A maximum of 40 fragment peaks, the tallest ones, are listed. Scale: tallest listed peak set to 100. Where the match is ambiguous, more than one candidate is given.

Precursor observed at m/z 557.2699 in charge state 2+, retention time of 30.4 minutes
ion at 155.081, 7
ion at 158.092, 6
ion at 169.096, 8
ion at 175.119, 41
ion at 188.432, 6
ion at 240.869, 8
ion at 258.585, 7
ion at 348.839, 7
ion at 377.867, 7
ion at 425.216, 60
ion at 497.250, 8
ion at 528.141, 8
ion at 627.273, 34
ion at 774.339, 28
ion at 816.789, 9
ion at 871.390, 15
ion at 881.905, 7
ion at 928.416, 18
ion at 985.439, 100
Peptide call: KGGPFSDSYR
Match probability: 0.99
Competing matches: none found
Modifications: none; Formula: C49H72N14O16; Calculated mass: 1112.5251 Da; Intensity explained: 82%; Backbone bonds with an ion: 7 of 9; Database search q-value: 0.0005; Protein's organism: Homo sapiens; Order not shown by the fragments: S6-D7, S8-Y9
Interpreted peaks: 985.439 = y(9), 425.216 = y(3), 175.119 = y(1), 627.273 = y(5), 774.339 = y(6), 928.416 = y(8), 871.390 = y(7), 169.096 = b(2)-17, 155.081 = internal GP, 158.092 = y(1)-17

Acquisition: Organism(s): Homo sapiens. The protease used was trypsin. Precursors were fragmented using HCD; instrument: Q Exactive.